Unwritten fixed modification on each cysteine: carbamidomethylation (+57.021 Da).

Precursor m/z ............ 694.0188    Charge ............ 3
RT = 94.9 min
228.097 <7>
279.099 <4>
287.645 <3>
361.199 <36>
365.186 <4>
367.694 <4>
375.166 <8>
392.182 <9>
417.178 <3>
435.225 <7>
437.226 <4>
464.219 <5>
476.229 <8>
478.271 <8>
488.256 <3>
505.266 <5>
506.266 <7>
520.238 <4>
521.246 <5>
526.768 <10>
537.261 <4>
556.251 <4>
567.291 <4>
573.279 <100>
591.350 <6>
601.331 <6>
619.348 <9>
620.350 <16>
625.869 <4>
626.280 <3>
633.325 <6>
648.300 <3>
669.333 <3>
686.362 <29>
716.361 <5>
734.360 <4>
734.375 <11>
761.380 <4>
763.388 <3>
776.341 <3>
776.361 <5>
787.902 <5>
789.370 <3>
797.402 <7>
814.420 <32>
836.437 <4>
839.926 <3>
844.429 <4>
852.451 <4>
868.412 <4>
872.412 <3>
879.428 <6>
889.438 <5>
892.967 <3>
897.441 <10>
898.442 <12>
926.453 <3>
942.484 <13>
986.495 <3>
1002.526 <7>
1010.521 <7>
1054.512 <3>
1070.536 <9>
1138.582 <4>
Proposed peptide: ASSFLLDYIQQQIPDWR
Est. probability: 99%
Molecular formula: C96H142N24O28; Precursor error: -3.8 ppm; Cleavages seen: 11 of 16; Order taken from the database: A1-L5, W16-R17
Matched peaks:
| m/z | ion |
|---|---|
| 573.279 | y4+ |
| 361.199 | y2+ |
| 814.420 | y6+ |
| 686.362 | y5+ |
| 942.484 | y7+ |
| 898.442 | b8+ isotope |
| 734.375 | b7+ |
| 897.441 | b8+ |
| 526.768 | y8-H2O++ |
| 619.348 | b6+ |
| 392.182 | int. LDY |
| 1070.536 | y8+ |
| 476.229 | y3+ |
| 478.271 | a5+ |
| 375.166 | b4-H2O+ |
| 435.225 | int. SSFL |
| 228.097 | b3-H2O+ |
| 797.402 | y6-NH3+ |
| 1010.521 | b9+ |
| 506.266 | b5+ |
| 601.331 | b6-H2O+ |
| 591.350 | a6+ |
| 879.428 | b8-H2O+ |
| 505.266 | int. LLDY |
| 716.361 | b7-H2O+ |
| 787.902 | y12++ |
| 1138.582 | b10+ |
| 556.251 | y4-NH3+ |
| 520.238 | int. DYIQ |
| 279.099 | int. DY |
| 488.256 | b5-H2O+ |
| 669.333 | y5-NH3+ |

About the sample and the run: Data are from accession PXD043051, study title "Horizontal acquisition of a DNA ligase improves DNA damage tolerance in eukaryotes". Taxonomy: Adineta vaga. Conditions of this sample: material: whole animal soluble protein extract. enzyme=trypsin. MS instrument: timsTOF Pro.